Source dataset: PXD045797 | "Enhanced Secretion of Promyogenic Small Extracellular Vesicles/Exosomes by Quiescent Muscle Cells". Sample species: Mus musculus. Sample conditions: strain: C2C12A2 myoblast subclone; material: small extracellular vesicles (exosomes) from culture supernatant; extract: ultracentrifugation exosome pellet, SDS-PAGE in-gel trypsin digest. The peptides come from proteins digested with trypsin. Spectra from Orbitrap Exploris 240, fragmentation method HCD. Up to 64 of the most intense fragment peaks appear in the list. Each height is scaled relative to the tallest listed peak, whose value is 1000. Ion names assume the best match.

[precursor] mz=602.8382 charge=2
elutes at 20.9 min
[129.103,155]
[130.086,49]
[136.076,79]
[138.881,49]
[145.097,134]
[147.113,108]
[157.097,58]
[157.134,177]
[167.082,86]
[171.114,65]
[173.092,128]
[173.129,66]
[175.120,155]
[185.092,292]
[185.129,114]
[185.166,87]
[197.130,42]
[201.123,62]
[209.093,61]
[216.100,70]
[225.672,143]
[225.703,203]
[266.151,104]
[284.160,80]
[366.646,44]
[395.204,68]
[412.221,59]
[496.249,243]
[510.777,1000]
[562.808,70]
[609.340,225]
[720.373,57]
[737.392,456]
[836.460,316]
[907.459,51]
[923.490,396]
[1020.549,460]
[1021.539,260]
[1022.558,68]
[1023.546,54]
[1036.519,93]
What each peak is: [(175.120, "y1"), (395.204, "y3"), (496.249, "y4"), (609.340, "y5"), (737.392, "y6"), (836.460, "y7"), (923.490, "y8"), (1020.549, "y9"), (510.777, "y9²⁺"), (185.129, "b2"), (720.373, "y6-NH3"), (157.134, "a2"), (157.097, "int(PS-CO)"), (167.082, "int(PS-H2O)"), (185.092, "int(PS)"), (266.151, "int(PSV-H2O)"), (284.160, "int(PSV)"), (412.221, "int(PSVQ)"), (136.076, "immonium Y")]
ID: IAPSVQLTGYR
Confidence: 0.99
Other candidates: none
Calculated mass: 1203.6612 Da
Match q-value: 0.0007
Observed mass: 1203.662 Da
Termini: one end was not made by the enzyme
Residues whose order the peaks leave open: I1-A2, G9-Y10